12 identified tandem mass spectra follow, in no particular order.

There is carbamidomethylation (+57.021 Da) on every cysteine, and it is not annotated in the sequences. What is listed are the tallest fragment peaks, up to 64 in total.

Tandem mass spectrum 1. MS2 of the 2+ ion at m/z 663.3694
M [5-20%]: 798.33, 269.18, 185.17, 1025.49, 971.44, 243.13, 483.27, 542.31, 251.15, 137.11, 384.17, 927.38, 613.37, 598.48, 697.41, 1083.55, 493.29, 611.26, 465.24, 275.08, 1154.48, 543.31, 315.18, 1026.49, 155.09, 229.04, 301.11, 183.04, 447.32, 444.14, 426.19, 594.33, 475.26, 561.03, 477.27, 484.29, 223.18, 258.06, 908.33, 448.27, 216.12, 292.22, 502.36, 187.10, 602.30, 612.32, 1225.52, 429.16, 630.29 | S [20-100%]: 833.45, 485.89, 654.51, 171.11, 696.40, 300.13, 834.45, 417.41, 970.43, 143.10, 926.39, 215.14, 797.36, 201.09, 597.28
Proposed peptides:
- EILHHVNQAVR[+10.0083] [confident]
Calculated mass: 1324.7239 Da
Share of listed intensity explained: 53%
Observed mass: 1324.724 Da
Fragment ions:
185.17  y(1)
483.27  y(4)
597.28  y(5)
696.40  y(6)
833.45  y(7)
417.41  y(7)^2+
970.43  y(8)
485.89  y(8)^2+
1083.55  y(9)
542.31  y(9)^2+
243.13  b(2)
493.29  b(4)
630.29  b(5)
475.26  b(4)-H2O
1025.49  b(9)-NH3
215.14  a(2)
602.30  a(5)
465.24  a(4) or y(4)-H2O
654.51  precursor-H2O^2+
484.29  y(4) M+1
598.48  y(5) M+1
697.41  y(6) M+1
834.45  y(7) M+1
1026.49  b(9)-NH3 M+1

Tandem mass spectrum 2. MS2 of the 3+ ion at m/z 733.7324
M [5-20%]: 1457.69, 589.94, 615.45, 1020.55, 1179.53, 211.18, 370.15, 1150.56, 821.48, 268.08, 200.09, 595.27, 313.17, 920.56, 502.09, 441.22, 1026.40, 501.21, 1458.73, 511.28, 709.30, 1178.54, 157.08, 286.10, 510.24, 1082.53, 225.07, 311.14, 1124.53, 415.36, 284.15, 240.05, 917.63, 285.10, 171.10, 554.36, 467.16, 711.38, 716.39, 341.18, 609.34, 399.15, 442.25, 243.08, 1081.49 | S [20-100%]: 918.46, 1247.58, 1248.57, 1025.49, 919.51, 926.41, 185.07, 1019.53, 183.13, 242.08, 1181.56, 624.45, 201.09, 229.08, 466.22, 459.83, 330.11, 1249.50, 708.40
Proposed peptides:
- IQQALTSPLPMTPILEGSHR[+10.0083] [confident]
Calculated mass: 2198.1757 Da
Share of listed intensity explained: 52%
Observed mass: 2198.175 Da
Fragment ions:
185.07  y(1)
466.22  y(4)
595.27  y(5)
708.40  y(6)
821.48  y(7)
918.46  y(8)
459.83  y(8)^2+
1019.53  y(9)
1150.56  y(10)
1247.58  y(11)
624.45  y(11)^2+
1457.69  y(13)
242.08  b(2)
370.15  b(3)
441.22  b(4)
554.36  b(5)
615.45  y(11)-H2O^2+
225.07  b(2)-NH3
467.16  y(4) M+1
709.30  y(6) M+1
919.51  y(8) M+1
1020.55  y(9) M+1
1248.57  y(11) M+1
1458.73  y(13) M+1

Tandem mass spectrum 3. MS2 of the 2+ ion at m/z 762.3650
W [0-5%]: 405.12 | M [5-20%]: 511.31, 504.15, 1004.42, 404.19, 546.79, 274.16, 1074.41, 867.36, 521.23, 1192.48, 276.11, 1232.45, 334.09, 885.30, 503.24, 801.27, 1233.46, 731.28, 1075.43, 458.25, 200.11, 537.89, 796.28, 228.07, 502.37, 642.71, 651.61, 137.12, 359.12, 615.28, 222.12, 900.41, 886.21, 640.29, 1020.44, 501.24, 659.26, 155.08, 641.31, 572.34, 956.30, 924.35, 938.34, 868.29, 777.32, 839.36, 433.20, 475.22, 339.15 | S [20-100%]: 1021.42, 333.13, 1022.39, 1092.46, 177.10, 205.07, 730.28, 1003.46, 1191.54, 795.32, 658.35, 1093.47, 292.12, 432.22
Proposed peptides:
- GFQVAPEHHNDHK[+8.0142] [confident]
Calculated mass: 1522.7157 Da
Share of listed intensity explained: 75%
Observed mass: 1522.715 Da
Fragment ions:
155.08  y(1)
292.12  y(2)
521.23  y(4)
658.35  y(5)
795.32  y(6)
924.35  y(7)
1021.42  y(8)
511.31  y(8)^2+
1092.46  y(9)
546.79  y(9)^2+
1191.54  y(10)
205.07  b(2)
333.13  b(3)
432.22  b(4)
503.24  b(5)
1003.46  b(9)
1232.45  b(11)
137.12  y(1)-H2O
274.16  y(2)-H2O
504.15  y(4)-NH3
640.29  y(5)-H2O
777.32  y(6)-H2O
1074.41  y(9)-H2O
537.89  y(9)-H2O^2+
177.10  a(2)
404.19  a(4)
475.22  a(5)
572.34  a(6)
502.37  b(9)^2+ or y(8)-H2O^2+
433.20  b(4) M+1
659.26  y(5) M+1
796.28  y(6) M+1
1022.39  y(8) M+1
1093.47  y(9) M+1
1192.48  y(10) M+1
1233.46  b(11) M+1

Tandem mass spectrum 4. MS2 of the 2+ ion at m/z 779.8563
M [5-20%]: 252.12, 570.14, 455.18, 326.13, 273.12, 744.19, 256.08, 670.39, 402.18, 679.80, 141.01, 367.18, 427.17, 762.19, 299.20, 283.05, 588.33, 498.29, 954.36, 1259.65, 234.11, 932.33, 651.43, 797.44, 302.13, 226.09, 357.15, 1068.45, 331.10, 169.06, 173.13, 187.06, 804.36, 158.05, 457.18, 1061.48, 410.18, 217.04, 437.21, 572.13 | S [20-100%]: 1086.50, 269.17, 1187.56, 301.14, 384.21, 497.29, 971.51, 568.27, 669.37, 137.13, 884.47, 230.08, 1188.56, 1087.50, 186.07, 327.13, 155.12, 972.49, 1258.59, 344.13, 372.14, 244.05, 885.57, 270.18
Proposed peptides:
- AGGDATDSSQTALDNK[+8.0142] [confident]
Calculated mass: 1557.6998 Da
Share of listed intensity explained: 74%
Observed mass: 1557.698 Da
Fragment ions:
155.12  y(1)
269.17  y(2)
384.21  y(3)
497.29  y(4)
568.27  y(5)
669.37  y(6)
797.44  y(7)
884.47  y(8)
971.51  y(9)
1086.50  y(10)
1187.56  y(11)
1258.59  y(12)
186.07  b(3)
301.14  b(4)
372.14  b(5)
588.33  b(7)
762.19  b(9)
137.13  y(1)-H2O
252.12  y(2)-NH3
367.18  y(3)-NH3
283.05  b(4)-H2O
455.18  b(6)-H2O
570.14  b(7)-H2O
158.05  a(3)
273.12  a(4)
344.13  a(5)
744.19  b(9)-H2O or y(15)^2+
498.29  y(4) M+1
670.39  y(6) M+1
885.57  y(8) M+1
972.49  y(9) M+1
1087.50  y(10) M+1
1188.56  y(11) M+1
1259.65  y(12) M+1

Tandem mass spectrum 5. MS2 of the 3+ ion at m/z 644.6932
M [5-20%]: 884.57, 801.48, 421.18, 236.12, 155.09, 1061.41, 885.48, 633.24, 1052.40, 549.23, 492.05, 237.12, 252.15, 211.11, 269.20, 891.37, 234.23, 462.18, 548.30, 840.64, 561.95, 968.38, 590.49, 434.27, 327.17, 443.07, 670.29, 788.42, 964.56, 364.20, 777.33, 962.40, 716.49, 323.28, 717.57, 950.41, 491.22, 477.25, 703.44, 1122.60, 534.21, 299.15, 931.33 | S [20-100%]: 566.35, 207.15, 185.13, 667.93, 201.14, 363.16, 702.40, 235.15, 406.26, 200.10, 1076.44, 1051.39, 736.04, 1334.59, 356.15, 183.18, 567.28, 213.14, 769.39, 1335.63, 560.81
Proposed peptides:
- YAQVK[+8.0142]PDGTYVK[+8.0142]PLSNK[+8.0142] [confident]
Calculated mass: 1931.0579 Da
Share of listed intensity explained: 49%
Observed mass: 1931.058 Da
Fragment ions:
155.09  y(1)
269.20  y(2)
356.15  y(3)
566.35  y(5)
702.40  y(6)
801.48  y(7)
964.56  y(8)
1122.60  y(10)
1334.59  y(12)
667.93  y(12)^2+
736.04  y(13)^2+
491.22  y(13)^3+
590.49  y(16)^3+
363.16  b(3)
462.18  b(4)
434.27  b(8)^2+
968.38  b(9)
252.15  y(2)-NH3
548.30  y(5)-H2O
840.64  y(15)-H2O^2+
950.41  b(9)-H2O
207.15  a(2)
235.15  b(2) or y(4)^2+
364.20  b(3) M+1
567.28  y(5) M+1
703.44  y(6) M+1
1335.63  y(12) M+1

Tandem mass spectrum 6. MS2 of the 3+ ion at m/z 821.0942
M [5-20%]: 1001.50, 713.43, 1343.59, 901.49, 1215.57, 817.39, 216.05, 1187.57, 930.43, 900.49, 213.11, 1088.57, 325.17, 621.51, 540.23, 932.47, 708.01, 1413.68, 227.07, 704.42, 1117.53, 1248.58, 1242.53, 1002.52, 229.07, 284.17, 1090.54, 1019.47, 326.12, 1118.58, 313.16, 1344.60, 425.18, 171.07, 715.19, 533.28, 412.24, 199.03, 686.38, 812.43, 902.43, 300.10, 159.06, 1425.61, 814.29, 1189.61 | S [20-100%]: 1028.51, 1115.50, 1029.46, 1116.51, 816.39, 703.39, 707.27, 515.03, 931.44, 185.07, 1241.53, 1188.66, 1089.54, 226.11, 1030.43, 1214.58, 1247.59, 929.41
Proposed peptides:
- AVK[+8.0142]PEPTNSSVEVSPDIYQQVR[+10.0083] [confident]
Calculated mass: 2460.2615 Da
Share of listed intensity explained: 50%
Observed mass: 2460.261 Da
Fragment ions:
185.07  y(1)
284.17  y(2)
412.24  y(3)
540.23  y(4)
703.39  y(5)
816.39  y(6)
931.44  y(7)
1028.51  y(8)
1115.50  y(9)
1214.58  y(10)
1343.59  y(11)
171.07  b(2)
533.28  b(5)
1019.47  b(10)
1247.59  b(12)
1089.54  b(20)^2+
1425.61  y(12)-NH3
1001.50  b(10)-H2O
814.29  b(16)-H2O^2+
704.42  y(5) M+1
817.39  y(6) M+1
1002.52  b(10)-H2O M+1
1116.51  y(9) M+1
1215.57  y(10) M+1
1248.58  b(12) M+1
1344.60  y(11) M+1

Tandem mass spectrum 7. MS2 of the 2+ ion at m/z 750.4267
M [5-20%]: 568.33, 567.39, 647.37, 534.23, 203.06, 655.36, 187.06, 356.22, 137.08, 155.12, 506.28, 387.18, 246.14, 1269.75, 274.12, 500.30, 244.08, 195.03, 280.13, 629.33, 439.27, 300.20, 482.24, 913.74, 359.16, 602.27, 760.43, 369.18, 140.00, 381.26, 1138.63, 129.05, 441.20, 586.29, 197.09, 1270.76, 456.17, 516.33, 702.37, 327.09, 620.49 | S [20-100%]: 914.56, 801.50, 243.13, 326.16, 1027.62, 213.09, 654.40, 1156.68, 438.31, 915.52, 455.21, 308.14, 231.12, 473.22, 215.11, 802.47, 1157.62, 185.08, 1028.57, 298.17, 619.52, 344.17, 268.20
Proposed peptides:
- ETIEILFSEGLIK[+8.0142] [confident]
Calculated mass: 1498.8374 Da
Share of listed intensity explained: 64%
Observed mass: 1498.839 Da
Fragment ions:
155.12  y(1)
268.20  y(2)
381.26  y(3)
438.31  y(4)
567.39  y(5)
654.40  y(6)
801.50  y(7)
914.56  y(8)
1027.62  y(9)
1156.68  y(10)
1269.75  y(11)
231.12  b(2)
344.17  b(3)
473.22  b(4)
586.29  b(5)
137.08  y(1)-H2O
1138.63  y(10)-H2O
213.09  b(2)-H2O
326.16  b(3)-H2O
455.21  b(4)-H2O
568.33  b(5)-H2O
203.06  a(2)
439.27  y(4) M+1
456.17  b(4)-H2O M+1
655.36  y(6) M+1
802.47  y(7) M+1
915.52  y(8) M+1
1028.57  y(9) M+1
1157.62  y(10) M+1
1270.76  y(11) M+1

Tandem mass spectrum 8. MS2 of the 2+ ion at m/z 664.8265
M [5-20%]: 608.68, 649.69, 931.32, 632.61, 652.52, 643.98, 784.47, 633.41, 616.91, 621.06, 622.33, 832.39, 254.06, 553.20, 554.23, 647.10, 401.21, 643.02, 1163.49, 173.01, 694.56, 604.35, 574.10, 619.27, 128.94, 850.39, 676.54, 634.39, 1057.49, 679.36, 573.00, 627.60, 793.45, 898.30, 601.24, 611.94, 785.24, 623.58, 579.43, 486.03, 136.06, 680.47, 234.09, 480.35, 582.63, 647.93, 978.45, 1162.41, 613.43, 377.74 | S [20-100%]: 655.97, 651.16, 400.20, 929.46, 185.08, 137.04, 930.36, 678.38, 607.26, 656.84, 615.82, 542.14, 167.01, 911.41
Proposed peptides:
- R[+10.0083]ALQGDYDQSR[+10.0083] [confident]
Calculated mass: 1327.6384 Da
Share of listed intensity explained: 39%
Observed mass: 1327.638 Da
Fragment ions:
185.08  y(1)
400.20  y(3)
678.38  y(5)
793.45  y(6)
850.39  y(7)
978.45  y(8)
1162.41  y(10)
651.16  b(6)
929.46  b(8)
1057.49  b(9)
911.41  b(8)-H2O
655.97  precursor-H2O^2+
136.06  Imm-Y
401.21  y(3) M+1
679.36  y(5) M+1
930.36  b(8) M+1

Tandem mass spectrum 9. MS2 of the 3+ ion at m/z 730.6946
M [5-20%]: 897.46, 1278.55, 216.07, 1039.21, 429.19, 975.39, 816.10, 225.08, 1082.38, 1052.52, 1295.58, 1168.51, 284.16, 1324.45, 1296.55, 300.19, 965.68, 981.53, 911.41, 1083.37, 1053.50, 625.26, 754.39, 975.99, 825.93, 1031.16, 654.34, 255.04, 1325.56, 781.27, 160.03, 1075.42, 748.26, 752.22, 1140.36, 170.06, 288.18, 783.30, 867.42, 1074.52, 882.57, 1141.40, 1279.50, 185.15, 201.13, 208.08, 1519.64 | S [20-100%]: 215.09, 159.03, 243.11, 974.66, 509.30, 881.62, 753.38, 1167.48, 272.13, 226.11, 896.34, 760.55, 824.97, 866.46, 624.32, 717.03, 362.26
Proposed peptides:
- IEWLESHQDADIEDFK[+8.0142]AK[+8.0142] [confident]
Calculated mass: 2189.0612 Da
Share of listed intensity explained: 66%
Observed mass: 2189.062 Da
Fragment ions:
226.11  y(2)
362.26  y(3)
509.30  y(4)
624.32  y(5)
753.38  y(6)
866.46  y(7)
981.53  y(8)
1052.52  y(9)
1167.48  y(10)
1295.58  y(11)
717.03  y(12)^2+
1519.64  y(13)
760.55  y(13)^2+
824.97  y(14)^2+
881.62  y(15)^2+
974.66  y(16)^2+
1039.21  y(17)^2+
243.11  b(2)
429.19  b(3)
1324.45  b(11)
208.08  y(2)-H2O
1278.55  y(11)-NH3
225.08  b(2)-H2O
215.09  a(2)
159.03  Imm-W
754.39  y(6) M+1
1053.50  y(9) M+1
1168.51  y(10) M+1
1279.50  y(11)-NH3 M+1
1296.55  y(11) M+1
1325.56  b(11) M+1

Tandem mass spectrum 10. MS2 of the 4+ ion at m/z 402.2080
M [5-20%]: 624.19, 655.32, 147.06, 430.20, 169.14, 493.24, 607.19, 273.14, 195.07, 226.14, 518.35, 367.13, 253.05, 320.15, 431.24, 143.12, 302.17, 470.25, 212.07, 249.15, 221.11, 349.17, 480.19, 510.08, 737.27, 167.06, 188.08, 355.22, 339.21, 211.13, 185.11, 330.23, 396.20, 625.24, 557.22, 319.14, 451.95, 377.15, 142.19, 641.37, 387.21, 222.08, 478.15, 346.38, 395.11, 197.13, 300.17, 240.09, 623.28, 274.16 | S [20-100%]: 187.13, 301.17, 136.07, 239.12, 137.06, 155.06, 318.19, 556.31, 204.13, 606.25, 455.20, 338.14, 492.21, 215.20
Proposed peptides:
- TLEQHDNIVTHYK[+8.0142] [confident]
Calculated mass: 1604.8038 Da
Share of listed intensity explained: 37%
Observed mass: 1604.803 Da
Fragment ions:
155.06  y(1)
318.19  y(2)
455.20  y(3)
556.31  y(4)
655.32  y(5)
215.20  b(2)
300.17  y(2)-H2O
301.17  y(2)-NH3
197.13  b(2)-H2O
187.13  a(2)
136.07  Imm-Y
557.22  y(4) M+1

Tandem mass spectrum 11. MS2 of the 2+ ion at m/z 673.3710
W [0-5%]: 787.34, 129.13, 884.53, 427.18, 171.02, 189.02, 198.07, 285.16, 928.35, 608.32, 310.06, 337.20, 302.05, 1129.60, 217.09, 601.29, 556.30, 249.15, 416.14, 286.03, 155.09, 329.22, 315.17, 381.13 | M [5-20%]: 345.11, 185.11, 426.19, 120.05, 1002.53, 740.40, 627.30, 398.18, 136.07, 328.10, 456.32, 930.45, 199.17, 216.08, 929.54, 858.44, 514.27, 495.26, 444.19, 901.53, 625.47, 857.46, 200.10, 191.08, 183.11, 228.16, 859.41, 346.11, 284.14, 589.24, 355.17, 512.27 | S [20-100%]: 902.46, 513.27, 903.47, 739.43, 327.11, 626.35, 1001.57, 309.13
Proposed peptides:
- ESQVYLLGTGLR[+10.0083] [confident]
Calculated mass: 1344.7277 Da
Share of listed intensity explained: 70%
Observed mass: 1344.727 Da
Fragment ions:
185.11  y(1)
355.17  y(3)
456.32  y(4)
513.27  y(5)
626.35  y(6)
739.43  y(7)
902.46  y(8)
1001.57  y(9)
1129.60  y(10)
217.09  b(2)
345.11  b(3)
444.19  b(4)
337.20  y(3)-H2O
495.26  y(5)-H2O
608.32  y(6)-H2O
884.53  y(8)-H2O
199.17  b(2)-H2O
327.11  b(3)-H2O
426.19  b(4)-H2O
589.24  b(5)-H2O
189.02  a(2)
416.14  a(4)
136.07  Imm-Y
514.27  y(5) M+1
627.30  y(6) M+1
740.40  y(7) M+1
903.47  y(8) M+1
1002.53  y(9) M+1

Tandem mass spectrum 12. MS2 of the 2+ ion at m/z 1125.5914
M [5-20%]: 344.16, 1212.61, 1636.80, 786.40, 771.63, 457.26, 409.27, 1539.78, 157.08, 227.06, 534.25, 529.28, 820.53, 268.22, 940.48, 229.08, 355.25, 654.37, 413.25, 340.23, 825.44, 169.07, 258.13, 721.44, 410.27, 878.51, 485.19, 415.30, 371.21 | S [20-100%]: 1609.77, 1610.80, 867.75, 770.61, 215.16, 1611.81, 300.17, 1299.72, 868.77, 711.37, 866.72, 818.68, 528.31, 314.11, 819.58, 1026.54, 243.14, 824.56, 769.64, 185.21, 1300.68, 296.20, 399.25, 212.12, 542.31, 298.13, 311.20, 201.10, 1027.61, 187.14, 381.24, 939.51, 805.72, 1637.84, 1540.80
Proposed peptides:
- EIAIDVPNVSWSDIGGLESIK[+8.0142] [confident]
Calculated mass: 2249.1671 Da
Share of listed intensity explained: 45%
Observed mass: 2249.168 Da
Fragment ions:
268.22  y(2)
355.25  y(3)
654.37  y(6)
711.37  y(7)
824.56  y(8)
939.51  y(9)
1026.54  y(10)
1212.61  y(11)
1299.72  y(12)
1609.77  y(15)
243.14  b(2)
314.11  b(3)
542.31  b(5)
1539.78  b(14)
296.20  b(3)-H2O
409.27  b(4)-H2O
1636.80  b(16)-NH3
215.16  a(2)
399.25  a(4)
825.44  y(8) M+1
1027.61  y(10) M+1
1300.68  y(12) M+1
1540.80  b(14) M+1
1610.80  y(15) M+1
1637.84  b(16)-NH3 M+1

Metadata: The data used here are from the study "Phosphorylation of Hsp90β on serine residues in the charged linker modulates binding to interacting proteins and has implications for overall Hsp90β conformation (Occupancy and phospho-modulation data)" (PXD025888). Species sampled: Homo sapiens. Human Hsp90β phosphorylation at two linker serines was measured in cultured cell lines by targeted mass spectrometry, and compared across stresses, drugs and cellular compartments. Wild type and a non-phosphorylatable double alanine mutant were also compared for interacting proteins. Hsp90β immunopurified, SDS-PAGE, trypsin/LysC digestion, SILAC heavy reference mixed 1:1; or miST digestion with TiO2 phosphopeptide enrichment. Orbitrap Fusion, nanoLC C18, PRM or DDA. Spectrometer: Orbitrap Fusion. Fragment tolerance: 0.5 m/z.